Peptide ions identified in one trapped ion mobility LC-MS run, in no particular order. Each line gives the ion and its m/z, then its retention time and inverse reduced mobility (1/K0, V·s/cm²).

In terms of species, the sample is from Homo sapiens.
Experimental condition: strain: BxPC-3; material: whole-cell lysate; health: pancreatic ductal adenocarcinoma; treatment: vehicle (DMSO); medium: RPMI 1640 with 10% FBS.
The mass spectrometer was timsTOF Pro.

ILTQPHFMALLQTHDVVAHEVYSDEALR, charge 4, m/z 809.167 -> 1/K0 1.022, RT 43.2 min
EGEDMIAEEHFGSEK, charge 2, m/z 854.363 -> 1/K0 1.086, RT 26.8 min
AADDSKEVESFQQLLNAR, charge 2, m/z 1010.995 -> 1/K0 1.256, RT 40.3 min
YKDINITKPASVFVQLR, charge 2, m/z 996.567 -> 1/K0 1.188, RT 36.4 min
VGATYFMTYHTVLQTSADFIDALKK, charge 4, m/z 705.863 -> 1/K0 0.965, RT 54.9 min
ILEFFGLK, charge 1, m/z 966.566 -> 1/K0 1.243, RT 46.6 min
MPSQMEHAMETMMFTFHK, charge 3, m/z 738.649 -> 1/K0 0.984, RT 44.8 min
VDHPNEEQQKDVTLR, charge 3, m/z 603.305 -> 1/K0 0.870, RT 15.6 min
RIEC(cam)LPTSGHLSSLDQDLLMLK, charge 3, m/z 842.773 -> 1/K0 0.997, RT 43.1 min
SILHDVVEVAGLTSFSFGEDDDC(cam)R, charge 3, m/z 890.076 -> 1/K0 0.960, RT 58.8 min
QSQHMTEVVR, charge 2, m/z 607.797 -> 1/K0 0.942, RT 13.4 min
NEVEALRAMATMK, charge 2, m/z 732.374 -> 1/K0 1.037, RT 34.0 min
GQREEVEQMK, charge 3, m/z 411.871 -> 1/K0 0.744, RT 7.6 min
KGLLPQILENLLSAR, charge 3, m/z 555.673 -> 1/K0 0.839, RT 57.3 min
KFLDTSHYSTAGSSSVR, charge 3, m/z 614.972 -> 1/K0 0.851, RT 21.4 min
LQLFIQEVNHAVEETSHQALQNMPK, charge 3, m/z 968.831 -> 1/K0 1.193, RT 48.9 min
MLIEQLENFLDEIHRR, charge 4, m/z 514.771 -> 1/K0 0.782, RT 54.0 min
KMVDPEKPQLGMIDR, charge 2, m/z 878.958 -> 1/K0 1.111, RT 26.5 min
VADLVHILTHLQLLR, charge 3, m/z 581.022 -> 1/K0 0.888, RT 52.8 min
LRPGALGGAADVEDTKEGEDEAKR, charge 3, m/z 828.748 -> 1/K0 1.048, RT 20.7 min
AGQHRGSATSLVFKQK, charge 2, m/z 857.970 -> 1/K0 1.055, RT 16.6 min
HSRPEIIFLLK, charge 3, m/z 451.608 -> 1/K0 0.812, RT 33.9 min
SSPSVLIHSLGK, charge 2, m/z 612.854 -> 1/K0 0.965, RT 27.4 min
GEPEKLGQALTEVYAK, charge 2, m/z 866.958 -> 1/K0 1.114, RT 33.4 min
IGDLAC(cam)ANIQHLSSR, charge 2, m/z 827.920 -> 1/K0 1.134, RT 28.7 min
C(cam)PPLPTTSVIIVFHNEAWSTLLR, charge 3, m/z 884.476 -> 1/K0 1.122, RT 57.1 min
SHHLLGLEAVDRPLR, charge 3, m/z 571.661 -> 1/K0 0.878, RT 27.0 min
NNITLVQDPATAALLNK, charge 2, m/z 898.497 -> 1/K0 1.166, RT 43.5 min
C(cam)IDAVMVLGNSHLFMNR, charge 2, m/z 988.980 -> 1/K0 1.271, RT 45.2 min
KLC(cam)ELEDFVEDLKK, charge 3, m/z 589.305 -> 1/K0 0.859, RT 39.4 min
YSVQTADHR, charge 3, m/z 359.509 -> 1/K0 0.694, RT 7.5 min
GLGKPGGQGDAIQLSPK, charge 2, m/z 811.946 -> 1/K0 1.073, RT 24.0 min
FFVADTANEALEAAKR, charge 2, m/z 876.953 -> 1/K0 1.198, RT 37.2 min
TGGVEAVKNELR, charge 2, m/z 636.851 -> 1/K0 0.980, RT 21.3 min
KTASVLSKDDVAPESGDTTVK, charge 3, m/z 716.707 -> 1/K0 0.898, RT 21.0 min
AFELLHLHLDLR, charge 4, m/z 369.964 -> 1/K0 0.753, RT 44.1 min
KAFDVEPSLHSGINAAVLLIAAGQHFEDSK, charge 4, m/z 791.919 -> 1/K0 1.056, RT 51.5 min
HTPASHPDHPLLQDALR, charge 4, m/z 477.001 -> 1/K0 0.826, RT 21.0 min
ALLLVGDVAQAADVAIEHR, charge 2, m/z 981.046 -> 1/K0 1.267, RT 48.9 min
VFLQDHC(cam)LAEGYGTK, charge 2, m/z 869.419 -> 1/K0 1.125, RT 29.0 min
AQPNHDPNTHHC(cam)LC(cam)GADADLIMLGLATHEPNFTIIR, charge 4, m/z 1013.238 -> 1/K0 1.174, RT 46.0 min
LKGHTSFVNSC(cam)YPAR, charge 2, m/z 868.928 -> 1/K0 1.084, RT 18.1 min
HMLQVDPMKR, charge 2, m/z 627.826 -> 1/K0 0.951, RT 19.8 min
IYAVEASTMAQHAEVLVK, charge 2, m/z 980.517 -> 1/K0 1.297, RT 36.9 min
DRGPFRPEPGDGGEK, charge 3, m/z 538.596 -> 1/K0 0.840, RT 15.4 min